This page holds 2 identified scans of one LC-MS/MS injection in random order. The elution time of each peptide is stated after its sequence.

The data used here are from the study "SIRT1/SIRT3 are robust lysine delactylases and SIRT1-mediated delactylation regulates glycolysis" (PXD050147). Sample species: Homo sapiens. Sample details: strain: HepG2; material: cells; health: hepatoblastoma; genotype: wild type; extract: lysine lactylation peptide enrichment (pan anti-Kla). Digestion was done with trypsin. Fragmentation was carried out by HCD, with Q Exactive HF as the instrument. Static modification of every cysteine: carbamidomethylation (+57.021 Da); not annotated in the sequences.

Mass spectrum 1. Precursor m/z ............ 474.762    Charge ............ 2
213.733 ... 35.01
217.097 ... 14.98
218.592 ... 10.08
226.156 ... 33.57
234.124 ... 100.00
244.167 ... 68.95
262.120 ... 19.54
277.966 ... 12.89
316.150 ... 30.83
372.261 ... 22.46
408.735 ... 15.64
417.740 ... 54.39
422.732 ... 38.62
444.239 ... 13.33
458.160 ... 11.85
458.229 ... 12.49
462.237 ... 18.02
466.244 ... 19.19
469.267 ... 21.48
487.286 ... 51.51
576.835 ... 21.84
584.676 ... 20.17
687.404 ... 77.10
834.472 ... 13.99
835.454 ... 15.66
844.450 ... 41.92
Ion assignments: 226.156: y2-H2O; 234.124: a2; 244.167: y2; 262.120: b2; 316.150: internal K(+72.02)D; 372.261: y3; 408.735: y6-H2O++; 417.740: y6++; 462.237: b3; 466.244: precursor-NH3++; 487.286: y4; 687.404: y5; 834.472: y6
First choice: NFK(+72.02)DKPK
Estimated confidence: 0.90
Alternative assignments: nothing close
Retention time: 9.3 min

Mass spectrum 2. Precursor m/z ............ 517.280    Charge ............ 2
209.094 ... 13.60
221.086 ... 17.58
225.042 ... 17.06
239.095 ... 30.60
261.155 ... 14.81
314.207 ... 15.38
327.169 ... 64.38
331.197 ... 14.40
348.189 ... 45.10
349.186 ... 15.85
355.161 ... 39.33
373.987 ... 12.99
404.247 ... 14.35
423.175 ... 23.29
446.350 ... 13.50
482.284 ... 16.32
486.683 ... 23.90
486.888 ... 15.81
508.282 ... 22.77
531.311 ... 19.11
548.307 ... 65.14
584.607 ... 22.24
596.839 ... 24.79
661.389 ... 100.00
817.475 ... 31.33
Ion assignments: 261.155: y2; 314.207: internal LK(+72.02); 331.197: y5++; 348.189: y3; 355.161: b4-H2O; 548.307: y4; 661.389: y5; 817.475: y7
First choice: ESGVLK(+72.02)SNK
Estimated confidence: 0.90
Alternative assignments: nothing close
Retention time: 13.1 min